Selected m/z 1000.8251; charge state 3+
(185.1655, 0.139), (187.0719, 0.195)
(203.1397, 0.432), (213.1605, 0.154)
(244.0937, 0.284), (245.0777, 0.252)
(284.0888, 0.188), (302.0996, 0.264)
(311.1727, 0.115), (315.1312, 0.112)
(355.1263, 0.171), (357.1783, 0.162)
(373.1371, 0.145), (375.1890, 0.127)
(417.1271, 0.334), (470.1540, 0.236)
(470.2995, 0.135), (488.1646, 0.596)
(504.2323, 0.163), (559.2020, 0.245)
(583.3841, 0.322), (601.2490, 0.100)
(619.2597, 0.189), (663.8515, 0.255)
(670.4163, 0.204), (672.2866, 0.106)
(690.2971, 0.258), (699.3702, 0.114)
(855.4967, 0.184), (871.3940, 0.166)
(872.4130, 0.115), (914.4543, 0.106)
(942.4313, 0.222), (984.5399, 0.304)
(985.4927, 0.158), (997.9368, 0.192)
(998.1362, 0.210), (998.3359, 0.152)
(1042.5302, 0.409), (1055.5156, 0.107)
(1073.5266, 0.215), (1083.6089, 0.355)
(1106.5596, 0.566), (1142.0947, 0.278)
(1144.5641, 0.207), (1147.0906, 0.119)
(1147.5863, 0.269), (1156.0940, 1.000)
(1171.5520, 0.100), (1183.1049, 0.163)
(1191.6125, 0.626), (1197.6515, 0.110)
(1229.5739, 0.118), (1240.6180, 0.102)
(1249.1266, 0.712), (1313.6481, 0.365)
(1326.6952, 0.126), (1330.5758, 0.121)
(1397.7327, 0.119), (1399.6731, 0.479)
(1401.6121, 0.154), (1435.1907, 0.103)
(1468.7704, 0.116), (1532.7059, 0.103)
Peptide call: VLEKISGQEVNEAAC(+57.02)DIARQVADEGDAL
Probability: 99%
PTMs: carbamidomethylation on C15
Molecular formula: C124H206N36O48S
Calculated mass: 2999.4506 Da
Organism: Homo sapiens
Neutral mass: 2999.453 Da
Order not fixed by the main ion series: V1-L2, E3-K4, G7-Q8, C15-D16, G25-D26
Labelled peaks:
* 1156.0940 = b21²⁺
* 1249.1266 = b23²⁺
* 1191.6125 = b22²⁺
* 1106.5596 = b20²⁺
* 1399.6731 = b26²⁺
* 203.1397 = y2
* 1042.5302 = b19²⁺
* 1313.6481 = b24²⁺
* 1083.6089 = b10
* 417.1271 = int DEGD
* 583.3841 = b5
* 984.5399 = b9
* 244.0937 = int NE
* 1147.5863 = b21-NH3²⁺
* 302.0996 = int DEG
* 690.2971 = y7
* 663.8515 = b12²⁺
* 245.0777 = int DE
* 1073.5266 = y10
* 1144.5641 = y11
* 670.4163 = b6
* 187.0719 = int AD
* 619.2597 = y6
* 284.0888 = int DEG-H2O
* 855.4967 = b8
* 504.2323 = y5
* 1183.1049 = b22-NH3²⁺
* 357.1783 = y4-H2O
* 213.1605 = b2
* 373.1371 = int ADEG
* 185.1655 = a2
* 470.2995 = b4
* 375.1890 = y4
* 1326.6952 = b12
* 1147.0906 = b21-H2O²⁺
* 1397.7327 = b13
* 1468.7704 = b14
* 872.4130 = b16²⁺
* 699.3702 = b13²⁺
* 315.1312 = int GQE
* 1197.6515 = b11
* 1055.5156 = y10-H2O
* 672.2866 = y7-H2O
* 1435.1907 = b27²⁺
* 1532.7059 = y14
* 1240.6180 = y12-NH3
* 601.2490 = y6-H2O

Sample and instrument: Taxon: Homo sapiens. Experimental condition: method: Orbitrap Fusion Lumos, chymotrypsin digest, EThcD. The enzyme used for digestion was chymotrypsin. Dissociation method: HCD.